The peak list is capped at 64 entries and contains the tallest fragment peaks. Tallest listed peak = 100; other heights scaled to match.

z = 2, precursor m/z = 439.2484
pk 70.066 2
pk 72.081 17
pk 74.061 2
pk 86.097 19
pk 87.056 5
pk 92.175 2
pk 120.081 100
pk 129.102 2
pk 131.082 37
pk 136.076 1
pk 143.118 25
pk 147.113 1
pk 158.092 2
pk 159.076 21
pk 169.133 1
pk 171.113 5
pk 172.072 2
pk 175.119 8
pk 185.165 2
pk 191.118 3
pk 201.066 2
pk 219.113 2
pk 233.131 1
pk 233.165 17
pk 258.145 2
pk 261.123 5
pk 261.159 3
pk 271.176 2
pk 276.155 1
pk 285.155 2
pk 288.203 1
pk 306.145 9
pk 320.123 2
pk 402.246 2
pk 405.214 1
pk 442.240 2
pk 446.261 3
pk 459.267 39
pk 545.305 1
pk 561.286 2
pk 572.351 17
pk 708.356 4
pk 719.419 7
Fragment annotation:
y1+	175.119
y2+	288.203
y3+	402.246
y4+	459.267
y5+	572.351
y6+	719.419
b2+	159.076
b3+	306.145
y1-NH3+	158.092
y2-NH3+	271.176
y4-NH3+	442.240
a2+	131.082
internal LG-CO	143.118
internal LG	171.113
internal GN	172.072
internal AF-CO	191.118
internal AF	219.113
internal FL-CO	233.165
internal FL	261.159
internal LGN	285.155
imm(L/I)	86.097
imm(N)	87.056
imm(F)	120.081
Suggested sequence: SAFLGNIR
Estimated confidence: almost certain
PTMs: none | Elemental formula: C39H64N12O11 | Monoisotopic mass: 876.4818 Da | Bond coverage: 6 of 7 | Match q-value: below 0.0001 | Species: Aliivibrio salmonicida | Observed mass: 876.482 Da | Order not fixed by the main ion series: S1-A2

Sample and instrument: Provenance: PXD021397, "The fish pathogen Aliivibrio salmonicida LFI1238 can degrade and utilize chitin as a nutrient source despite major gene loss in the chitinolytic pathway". Sample species: Aliivibrio salmonicida LFI1238. Sample details: strain: LFI1238; medium: minimal medium with 1% beta-chitin as sole carbon source; time: mid-exponential phase. The proteins underwent trypsin digestion. Measured on Q Exactive (HCD).